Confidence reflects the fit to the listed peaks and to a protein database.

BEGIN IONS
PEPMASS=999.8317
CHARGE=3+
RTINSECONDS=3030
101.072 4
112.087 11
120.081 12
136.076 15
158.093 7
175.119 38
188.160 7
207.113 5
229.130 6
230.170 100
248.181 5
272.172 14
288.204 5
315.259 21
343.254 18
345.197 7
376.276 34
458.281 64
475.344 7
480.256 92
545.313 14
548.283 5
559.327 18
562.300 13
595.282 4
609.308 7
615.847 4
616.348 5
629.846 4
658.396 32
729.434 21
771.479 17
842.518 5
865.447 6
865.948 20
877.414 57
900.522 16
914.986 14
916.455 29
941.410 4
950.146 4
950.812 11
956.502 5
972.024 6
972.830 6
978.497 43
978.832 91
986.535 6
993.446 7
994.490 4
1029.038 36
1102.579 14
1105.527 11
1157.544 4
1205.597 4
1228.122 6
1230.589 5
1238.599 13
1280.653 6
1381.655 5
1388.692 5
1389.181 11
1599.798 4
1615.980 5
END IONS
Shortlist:
1. (tmt)-IDSLLESDRQQSQVLDAM(ox)QDSFAR 0.99
PTMs: a TMT 6/10/11-plex tag on the N-terminus and oxidation on M18
Chemical formula: C122[13C]4H206N35[15N]O46S
Matched intensity: 68%
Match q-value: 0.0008
Protein: Clusterin (Clu, Q06890)
Organism: Mus musculus
Stretches of unproven order: S7-D8, Q10-Q13, L15-D16, A17-Q19, S21-A23
Fragment ions:
175.119,y1
480.256,y4
595.282,y5
941.410,y8
343.254,b1
458.281,b2
545.313,b3
658.396,b4
771.479,b5
900.522,b6
1102.579,b8
629.846,b9^2+
865.447,b13^2+
914.986,b14^2+
1029.038,b16^2+
158.093,y1-NH3
229.130,y2-NH3
877.414,y8-CH4SO
1105.527,y10-CH4SO
315.259,a1
978.497,p-CH4SO^3+
101.072,imm Q
112.087,imm R-NH3
120.081,imm F
230.170,intact tag
978.832,p-CH4SO^3+ M+1

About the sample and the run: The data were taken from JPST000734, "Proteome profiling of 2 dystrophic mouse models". Species: Mus musculus. Experimental condition: strain: C57BL/6 background; material: tibialis anterior muscle; health: mixed: healthy and Duchenne muscular dystrophy models; time: 80 weeks of age; multiplexed genotypes: wild type, mdx, mdx52 (3 mice each); fraction: IEF fraction 13. Digest: trypsin. Mass spectrometer Q Exactive, fragmentation HCD.